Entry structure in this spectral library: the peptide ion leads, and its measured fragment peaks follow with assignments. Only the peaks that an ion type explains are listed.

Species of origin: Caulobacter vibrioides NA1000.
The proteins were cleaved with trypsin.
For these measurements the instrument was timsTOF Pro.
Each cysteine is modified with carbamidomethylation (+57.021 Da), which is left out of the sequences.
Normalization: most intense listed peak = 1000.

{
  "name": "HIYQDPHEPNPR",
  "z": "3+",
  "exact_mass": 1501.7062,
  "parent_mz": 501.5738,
  "peaks": {"223.155": [355, "a2"], "251.148": [285, "b2"], "255.142": [193, "y2-NH3"], "272.166": [209, "y2"], "423.713": [100, "y7 2+"], "483.267": [713, "y4"], "520.240": [193, "IYQD internal"], "612.308": [828, "y5"], "626.786": [172, "y10 2+"], "657.296": [1000, "b5"], "749.365": [479, "y6"], "961.444": [150, "y8"]}
}
Confidence: 0.99